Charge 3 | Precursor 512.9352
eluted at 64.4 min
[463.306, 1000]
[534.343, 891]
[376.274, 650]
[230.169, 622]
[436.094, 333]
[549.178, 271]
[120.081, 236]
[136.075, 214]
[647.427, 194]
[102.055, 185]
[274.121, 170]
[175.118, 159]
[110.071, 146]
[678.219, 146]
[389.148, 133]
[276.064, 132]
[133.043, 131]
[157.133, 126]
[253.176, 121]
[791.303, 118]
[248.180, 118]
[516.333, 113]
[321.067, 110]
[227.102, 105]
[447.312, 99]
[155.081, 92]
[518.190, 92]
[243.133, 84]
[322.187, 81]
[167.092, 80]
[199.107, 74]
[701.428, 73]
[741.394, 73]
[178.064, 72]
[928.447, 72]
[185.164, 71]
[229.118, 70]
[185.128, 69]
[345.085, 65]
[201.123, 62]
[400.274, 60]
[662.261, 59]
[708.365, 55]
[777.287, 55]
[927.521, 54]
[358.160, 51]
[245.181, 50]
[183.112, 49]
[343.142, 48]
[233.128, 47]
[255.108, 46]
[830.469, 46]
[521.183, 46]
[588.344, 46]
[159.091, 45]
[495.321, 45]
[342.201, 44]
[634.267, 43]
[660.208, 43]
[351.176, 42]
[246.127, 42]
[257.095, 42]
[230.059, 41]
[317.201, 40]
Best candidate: IC(+57.02)C(+57.02)DLEVLASK(+229.16) - 99%
Modifications: carbamidomethylation on C2, carbamidomethylation on C3 and a TMT 6/10/11-plex tag on K11
Calculated mass: 1535.7890 Da
Backbone bonds with an ion: 8 of 10
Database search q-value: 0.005
Residues the ladder does not order: I1-C2, C3-D4
Annotated peaks:
mz,ion
102.055,immonium E
133.043,immonium C(cam)
230.169,tag ion
246.127,a2
274.121,b2
342.201,internal-LEV
358.160,internal-DLE
376.274,y1
389.148,internal-C(+57.02)DL
436.094,internal-C(+57.02)C(+57.02)D
463.306,y2
516.333,y3-H2O
518.190,internal-C(+57.02)DLE
521.183,a4
534.343,y3
549.178,b4
634.267,a5
647.427,y4
662.261,b5
791.303,b6

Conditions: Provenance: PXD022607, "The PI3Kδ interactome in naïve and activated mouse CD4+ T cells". Sample: Mus musculus. The proteins were cleaved with trypsin. The peptide ions were fragmented by HCD; the mass spectrometer was Q Exactive Plus.